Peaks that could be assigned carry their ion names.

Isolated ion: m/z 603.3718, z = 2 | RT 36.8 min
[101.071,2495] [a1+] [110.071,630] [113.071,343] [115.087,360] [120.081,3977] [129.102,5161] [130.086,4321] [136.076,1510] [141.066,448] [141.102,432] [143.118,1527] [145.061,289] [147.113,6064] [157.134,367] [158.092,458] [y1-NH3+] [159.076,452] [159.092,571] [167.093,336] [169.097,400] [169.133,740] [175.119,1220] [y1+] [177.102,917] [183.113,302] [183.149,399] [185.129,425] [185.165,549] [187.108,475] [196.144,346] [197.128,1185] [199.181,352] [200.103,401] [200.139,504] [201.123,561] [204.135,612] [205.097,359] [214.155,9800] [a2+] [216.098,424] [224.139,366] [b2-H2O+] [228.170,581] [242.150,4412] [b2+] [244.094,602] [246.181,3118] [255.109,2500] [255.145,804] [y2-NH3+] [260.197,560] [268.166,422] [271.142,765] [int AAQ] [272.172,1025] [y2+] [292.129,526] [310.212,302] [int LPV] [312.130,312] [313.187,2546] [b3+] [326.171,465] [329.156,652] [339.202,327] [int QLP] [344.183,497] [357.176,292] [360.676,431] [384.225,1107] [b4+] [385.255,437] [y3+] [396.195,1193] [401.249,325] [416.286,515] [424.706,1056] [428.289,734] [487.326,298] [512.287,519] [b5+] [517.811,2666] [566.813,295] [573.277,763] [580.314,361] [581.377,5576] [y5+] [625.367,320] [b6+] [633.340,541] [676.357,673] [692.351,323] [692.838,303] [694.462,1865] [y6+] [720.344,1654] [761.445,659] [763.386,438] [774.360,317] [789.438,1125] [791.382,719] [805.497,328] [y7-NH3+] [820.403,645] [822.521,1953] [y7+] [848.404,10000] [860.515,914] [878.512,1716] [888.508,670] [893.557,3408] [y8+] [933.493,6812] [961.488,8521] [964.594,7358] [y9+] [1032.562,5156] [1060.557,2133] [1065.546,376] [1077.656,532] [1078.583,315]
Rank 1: (cam)-ALAAQLPVLPR [65%]
Observed mass: 1204.729 Da

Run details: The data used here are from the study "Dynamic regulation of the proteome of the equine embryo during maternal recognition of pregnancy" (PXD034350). Organism(s): Equus caballus. Sample details: material: embryo (conceptus). The proteins underwent trypsin digestion. Setup: Q Exactive HF, HCD.